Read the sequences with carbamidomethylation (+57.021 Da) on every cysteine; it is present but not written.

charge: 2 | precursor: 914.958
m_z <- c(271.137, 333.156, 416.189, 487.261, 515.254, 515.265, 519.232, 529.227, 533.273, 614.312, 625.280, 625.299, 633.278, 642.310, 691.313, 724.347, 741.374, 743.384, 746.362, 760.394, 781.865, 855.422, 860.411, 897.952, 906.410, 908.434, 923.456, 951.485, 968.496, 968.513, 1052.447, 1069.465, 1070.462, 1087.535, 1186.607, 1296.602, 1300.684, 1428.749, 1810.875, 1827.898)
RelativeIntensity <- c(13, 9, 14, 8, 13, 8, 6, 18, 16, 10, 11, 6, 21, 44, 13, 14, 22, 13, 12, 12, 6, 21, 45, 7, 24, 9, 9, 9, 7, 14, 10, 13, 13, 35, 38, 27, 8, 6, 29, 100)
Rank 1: NGVEEIVNINLNDQEK at M+1, probability 0.90
Calculated mass: 1826.9010 Da
Explained intensity: 61%
Observed mass: 1827.901 Da (M+1 peak)
Order taken from the database: N1-V3, D13-K16
Fragment assignments: 271.137 b3, 519.232 y4, 529.227 b5, 614.312 a6, 625.280 b6-NH3, 633.278 y5, 642.310 b6, 724.347 b7-NH3, 741.374 b7, 746.362 y6, 855.422 b8, 860.411 y7, 951.485 b9-NH3, 968.513 b9, 1087.535 y9, 1186.607 y10, 1428.749 y12, 1827.898 p

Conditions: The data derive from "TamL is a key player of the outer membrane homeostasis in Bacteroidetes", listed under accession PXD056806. Taxonomy: Flavobacterium johnsoniae. Sample details: medium: CYE medium. Proteins were digested with trypsin. Tandem mass spectra were obtained on timsTOF Pro.